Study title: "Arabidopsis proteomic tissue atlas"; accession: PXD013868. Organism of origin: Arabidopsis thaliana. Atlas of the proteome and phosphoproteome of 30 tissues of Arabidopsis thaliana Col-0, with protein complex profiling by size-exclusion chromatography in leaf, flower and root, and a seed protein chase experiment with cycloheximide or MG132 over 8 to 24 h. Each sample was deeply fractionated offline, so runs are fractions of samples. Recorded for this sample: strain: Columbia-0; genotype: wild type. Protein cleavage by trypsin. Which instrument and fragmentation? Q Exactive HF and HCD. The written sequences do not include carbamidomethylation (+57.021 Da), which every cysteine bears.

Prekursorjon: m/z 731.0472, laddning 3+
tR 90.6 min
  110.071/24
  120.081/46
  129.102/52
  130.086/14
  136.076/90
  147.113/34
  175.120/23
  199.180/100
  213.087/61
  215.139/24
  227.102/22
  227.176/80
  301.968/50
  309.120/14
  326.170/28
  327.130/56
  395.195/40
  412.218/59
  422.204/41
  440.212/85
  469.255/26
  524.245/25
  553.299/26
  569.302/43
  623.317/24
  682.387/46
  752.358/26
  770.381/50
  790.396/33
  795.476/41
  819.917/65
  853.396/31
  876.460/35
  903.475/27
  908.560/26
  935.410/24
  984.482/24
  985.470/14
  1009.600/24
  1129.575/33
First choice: GGPDLIVDDGGDATLLIHEGVK, probability 90%
Chemical formula: C95H155N25O34 | Matched intensity: 48% | Bond coverage: 10 of 21 | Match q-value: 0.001 | Precursor neutral mass: 2190.120 Da
Annotation: 440.212: b5; 819.917: y16^2; 412.218: a5; 327.130: b4; 129.102: y1-18; 770.381: y15^2; 682.387: y6; 569.302: y5; 422.204: b5-18; 795.476: y7; 876.460: y17^2; 147.113: y1; 326.170: int(PDL); 553.299: b6; 908.560: y8; 110.071: immonium H; 1009.600: y9; 309.120: b4-18; 130.086: y1-17